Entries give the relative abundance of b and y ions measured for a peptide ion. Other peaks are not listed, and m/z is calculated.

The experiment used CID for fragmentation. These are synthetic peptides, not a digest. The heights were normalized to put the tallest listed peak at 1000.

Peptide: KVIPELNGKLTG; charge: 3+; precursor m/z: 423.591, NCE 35
171.1310 / 44 [b3++]
177.0870 / 44 [y2+]
219.6574 / 44 [b4++]
228.1707 / 67 [b2+]
284.1787 / 156 [b5++]
295.1689 / 444 [y6++]
341.2547 / 1000 [b3+]
351.7109 / 400 [y7++]
397.7422 / 267 [b7++]
416.2322 / 89 [y8++]
418.2660 / 578 [y4+]
438.3075 / 44 [b4+]
464.7585 / 844 [y9++]
475.2875 / 467 [y5+]
490.3004 / 22 [b9++]
521.3006 / 89 [y10++]
546.8424 / 200 [b10++]
567.3501 / 800 [b5+]
570.8348 / 67 [y11++]
589.3304 / 911 [y6+]
597.3663 / 355 [b11++]
680.4341 / 222 [b6+]
702.4145 / 44 [y7+]

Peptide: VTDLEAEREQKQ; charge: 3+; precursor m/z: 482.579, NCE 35
147.0764 / 21 [y1+]
201.1234 / 106 [b2+]
316.1503 / 21 [b3+]
403.2299 / 21 [y3+]
409.2118 / 11 [y6++]
429.2344 / 21 [b4+]
444.7303 / 64 [y7++]
509.2516 / 85 [y8++]
558.2770 / 11 [b5+]
565.7936 / 213 [y9++]
586.2831 / 11 [b10++]
623.3071 / 1000 [y10++]
629.3141 / 21 [b6+]
650.3306 / 96 [b11++]
673.8309 / 787 [y11++]

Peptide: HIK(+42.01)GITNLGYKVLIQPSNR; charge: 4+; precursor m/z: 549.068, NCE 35
175.1190 / 20 [y1+]
237.1270 / 90 [y4++]
251.1503 / 10 [b2+]
296.1843 / 20 [b5++]
301.1562 / 40 [y5++]
346.7081 / 70 [b6++]
357.6983 / 60 [y6++]
376.1939 / 30 [y3+]
403.7296 / 120 [b7++]
414.2403 / 10 [y7++]
421.2558 / 20 [b3+]
456.2662 / 20 [b12+++]
460.2716 / 710 [b8++]
463.7745 / 50 [y8++]
473.2467 / 850 [y4+]
478.2773 / 30 [b4+]
488.7823 / 180 [b9++]
493.9609 / 90 [b13+++]
501.2877 / 80 [y13+++]
527.8220 / 70 [y9++]
531.6556 / 360 [b14+++]
534.9703 / 110 [y14+++]
570.3140 / 20 [b10++]
572.6649 / 10 [y15+++]
574.3418 / 270 [b15+++]
591.3613 / 80 [b5+]
601.3052 / 110 [y5+]
606.6927 / 20 [b16+++]
609.3537 / 150 [y10++]
634.3615 / 20 [b11++]
635.7034 / 10 [b17+++]
637.8644 / 1000 [y11++]
648.3740 / 10 [y17+++]
673.7177 / 30 [b18+++]
683.8957 / 90 [b12++]
686.0686 / 30 [y18+++]
692.4090 / 60 [b6+]
694.4064 / 100 [y12++]
714.3893 / 30 [y6+]
740.4377 / 430 [b13++]
751.4279 / 80 [y13++]
796.9798 / 210 [b14++]
801.9517 / 130 [y14++]
806.4519 / 220 [b7+]
861.0091 / 120 [b15++]
919.5359 / 10 [b8+]
1139.6207 / 10 [b10+]

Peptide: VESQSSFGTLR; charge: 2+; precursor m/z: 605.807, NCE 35
175.1190 / 20 [y1+]
229.1183 / 300 [b2+]
288.2030 / 80 [y2+]
316.1503 / 70 [b3+]
389.2507 / 80 [y3+]
444.2089 / 80 [b4+]
446.2722 / 370 [y4+]
448.2352 / 20 [y8++]
491.7513 / 430 [y9++]
531.2409 / 80 [b5+]
556.2725 / 50 [y10++]
593.3406 / 250 [y5+]
618.2729 / 30 [b6+]
680.3726 / 360 [y6+]
765.3414 / 80 [b7+]
767.4046 / 630 [y7+]
822.3629 / 30 [b8+]
895.4632 / 150 [y8+]
923.4105 / 30 [b9+]
982.4952 / 1000 [y9+]
1036.4945 / 30 [b10+]
1111.5378 / 20 [y10+]

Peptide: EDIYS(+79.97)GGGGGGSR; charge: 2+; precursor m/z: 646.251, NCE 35
245.0768 / 130 [b2+]
262.1510 / 130 [y2+]
302.6435 / 10 [y8++]
358.1609 / 230 [b3+]
376.1939 / 30 [y4+]
386.1427 / 10 [y9++]
433.2154 / 10 [y5+]
467.6744 / 340 [y10++]
490.2368 / 60 [y6+]
521.2242 / 110 [b4+]
524.2164 / 160 [y11++]
547.2583 / 140 [y7+]
604.2798 / 30 [y8+]
771.2781 / 1000 [y9+]
802.2655 / 50 [b7+]
916.3084 / 70 [b9+]
934.3414 / 430 [y10+]
973.3299 / 10 [b10+]
1030.3513 / 60 [b11+]
1047.4255 / 180 [y11+]
1162.4525 / 80 [y12+]

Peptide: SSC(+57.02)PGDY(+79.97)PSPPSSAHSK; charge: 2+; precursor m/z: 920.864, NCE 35
335.1020 / 20 [b3+]
371.2037 / 40 [y3+]
442.2408 / 30 [y4+]
489.1762 / 10 [b5+]
497.7513 / 20 [y10++]
529.2729 / 40 [y5+]
604.2031 / 100 [b6+]
619.2661 / 60 [y11++]
676.7795 / 10 [y12++]
705.2903 / 170 [y13++]
713.3577 / 100 [y7+]
753.8167 / 1000 [y14++]
810.4105 / 370 [y8+]
833.8320 / 310 [y15++]
847.2328 / 130 [b7+]
847.8113 / 130 [b16++]
877.3480 / 90 [y16++]
897.4424 / 40 [y9+]
944.2856 / 20 [b8+]
994.4952 / 620 [y10+]
1031.3176 / 80 [b9+]
1237.5249 / 260 [y11+]
1352.5519 / 30 [y12+]
1399.4872 / 10 [b13+]
1409.5732 / 30 [y13+]
1506.6261 / 110 [y14+]
1607.5833 / 30 [b15+]

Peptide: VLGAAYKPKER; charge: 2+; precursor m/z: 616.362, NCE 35
175.1190 / 20 [y1+]
213.1598 / 30 [b2+]
270.1812 / 70 [b3+]
304.1616 / 10 [y2+]
341.2183 / 30 [b4+]
410.7374 / 20 [y6++]
412.2554 / 50 [b5+]
432.2565 / 20 [y3+]
446.2560 / 80 [y7++]
481.7745 / 130 [y8++]
510.2853 / 1000 [y9++]
529.3093 / 670 [y4+]
566.8273 / 460 [y10++]
575.3188 / 110 [b6+]
657.4042 / 320 [y5+]
703.4138 / 30 [b7+]
820.4676 / 470 [y6+]
891.5047 / 320 [y7+]
928.5615 / 10 [b9+]
962.5418 / 40 [y8+]
1019.5632 / 290 [y9+]
1057.6040 / 70 [b10+]

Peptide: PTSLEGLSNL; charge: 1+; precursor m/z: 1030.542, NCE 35
333.1768 / 20 [y3+]
399.2238 / 60 [b4+]
446.2609 / 30 [y4+]
503.2824 / 60 [y5+]
528.2664 / 550 [b5+]
585.2878 / 180 [b6+]
632.3250 / 260 [y6+]
698.3719 / 1000 [b7+]
745.4091 / 180 [y7+]
785.4039 / 590 [b8+]
832.4411 / 240 [y8+]
899.4469 / 880 [b9+]
933.4888 / 50 [y9+]

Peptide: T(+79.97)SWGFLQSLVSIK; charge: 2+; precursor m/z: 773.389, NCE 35
260.1969 / 40 [y2+]
347.2289 / 410 [y3+]
387.7396 / 10 [y7++]
444.2816 / 40 [y8++]
446.2973 / 180 [y4+]
455.1326 / 70 [b3+]
512.1541 / 90 [b4+]
546.3266 / 30 [y10++]
559.3813 / 60 [y5+]
639.3663 / 1000 [y11++]
646.4134 / 270 [y6+]
659.2225 / 90 [b5+]
682.8823 / 40 [y12++]
887.5560 / 360 [y8+]
900.3652 / 60 [b7+]
987.3972 / 20 [b8+]
1034.6245 / 120 [y9+]
1091.6459 / 350 [y10+]
1100.4812 / 30 [b9+]
1199.5497 / 100 [b10+]
1277.7252 / 30 [y11+]
1286.5817 / 60 [b11+]
1364.7573 / 30 [y12+]
1399.6658 / 110 [b12+]

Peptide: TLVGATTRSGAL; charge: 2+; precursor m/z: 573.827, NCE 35
203.1390 / 40 [y2+]
215.1390 / 270 [b2+]
260.1605 / 20 [y3+]
314.2074 / 170 [b3+]
347.1925 / 120 [y4+]
353.1981 / 30 [y7++]
371.2289 / 70 [b4+]
400.7349 / 60 [b8++]
417.2274 / 10 [y9++]
442.2660 / 250 [b5+]
444.2509 / 40 [b9++]
466.7616 / 1000 [y10++]
472.7616 / 60 [b10++]
503.2936 / 130 [y5+]
508.2802 / 470 [b11++]
523.3036 / 20 [y11++]
543.3137 / 110 [b6+]
604.3413 / 230 [y6+]
644.3614 / 30 [b7+]
705.3890 / 480 [y7+]
776.4261 / 160 [y8+]
800.4625 / 290 [b8+]
833.4476 / 910 [y9+]
887.4945 / 120 [b9+]
932.5160 / 550 [y10+]
944.5160 / 100 [b10+]
1015.5531 / 90 [b11+]

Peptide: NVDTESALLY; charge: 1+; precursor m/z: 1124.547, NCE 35
559.2358 / 20 [b5+]
566.3184 / 30 [y5+]
646.2679 / 20 [b6+]
695.3610 / 20 [y6+]
717.3050 / 110 [b7+]
796.4087 / 90 [y7+]
830.3890 / 520 [b8+]
943.4731 / 1000 [b9+]

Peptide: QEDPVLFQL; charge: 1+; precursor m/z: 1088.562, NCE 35
407.2289 / 111 [y3+]
470.1881 / 611 [b4+]
520.3130 / 167 [y4+]
569.2566 / 306 [b5+]
682.3406 / 583 [b6+]
716.4341 / 361 [y6+]
829.4091 / 1000 [b7+]
831.4611 / 250 [y7+]
957.4677 / 306 [b8+]

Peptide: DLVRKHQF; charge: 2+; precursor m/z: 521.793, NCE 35
166.0863 / 29 [y1+]
229.1183 / 43 [b2+]
294.1448 / 143 [y2+]
328.1867 / 43 [b3+]
358.2036 / 71 [y5++]
375.2245 / 43 [b6++]
407.7378 / 186 [y6++]
431.2037 / 1000 [y3+]
439.2538 / 486 [b7++]
464.2798 / 729 [y7++]
484.2878 / 86 [b4+]
559.2987 / 43 [y4+]
612.3828 / 843 [b5+]
715.3998 / 57 [y5+]
749.4417 / 329 [b6+]
814.4683 / 57 [y6+]

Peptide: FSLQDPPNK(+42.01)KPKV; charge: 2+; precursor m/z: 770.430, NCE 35
343.2340 / 30 [y3+]
426.7687 / 10 [y7++]
471.3289 / 20 [y4+]
475.2951 / 80 [y8++]
476.2504 / 20 [b4+]
591.2773 / 360 [b5+]
596.8379 / 10 [y10++]
641.4344 / 20 [y5+]
653.3799 / 30 [y11++]
696.8959 / 10 [y12++]
711.8906 / 10 [b12++]
755.4774 / 10 [y6+]
852.5302 / 20 [y7+]
949.5829 / 1000 [y8+]
1064.6099 / 50 [y9+]
1069.5312 / 40 [b9+]
1197.6262 / 30 [b10+]